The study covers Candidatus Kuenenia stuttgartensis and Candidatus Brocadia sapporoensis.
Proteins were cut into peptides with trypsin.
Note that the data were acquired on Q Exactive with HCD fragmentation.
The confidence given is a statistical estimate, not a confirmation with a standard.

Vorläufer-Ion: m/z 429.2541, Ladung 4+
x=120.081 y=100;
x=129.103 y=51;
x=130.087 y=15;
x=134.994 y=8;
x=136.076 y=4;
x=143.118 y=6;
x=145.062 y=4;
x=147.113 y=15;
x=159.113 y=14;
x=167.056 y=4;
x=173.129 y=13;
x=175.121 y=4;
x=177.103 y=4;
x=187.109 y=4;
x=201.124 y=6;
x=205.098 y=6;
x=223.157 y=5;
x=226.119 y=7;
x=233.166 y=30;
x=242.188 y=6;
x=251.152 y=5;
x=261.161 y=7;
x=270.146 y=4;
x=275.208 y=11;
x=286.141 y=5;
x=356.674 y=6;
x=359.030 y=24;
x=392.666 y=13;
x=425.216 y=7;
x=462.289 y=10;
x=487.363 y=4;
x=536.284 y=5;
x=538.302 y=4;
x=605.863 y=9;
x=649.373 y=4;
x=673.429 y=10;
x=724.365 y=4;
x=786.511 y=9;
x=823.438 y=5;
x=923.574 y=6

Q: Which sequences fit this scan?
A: LFGSVTSVHIADVLKK (confident)

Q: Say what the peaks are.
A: y1 +K (147.113); y2 +K (275.208); y4 +VL (487.363); y6 +AD (673.429); y7 +I (786.511); y8 +H (923.574); y8++ (462.289); y11++ +TSV (605.863); b2 +LF (261.161); y1-H2O (129.103); y1-NH3 (130.087); a2 (233.166); int(GS) (145.062); int(SV-CO) (159.113); int(VT-CO) (173.129); int(FG-CO) (177.103); int(SV) (187.109); int(VT) (201.124); int(FG) (205.098); int(HI-CO) (223.157); int(LK) (242.188); int(HI) (251.152); int(ADV) (286.141); int(TSVH) (425.216); immonium F (120.081)

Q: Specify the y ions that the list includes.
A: y1, y2, y4, y6, y7, y8 and y11.

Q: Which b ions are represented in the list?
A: b2.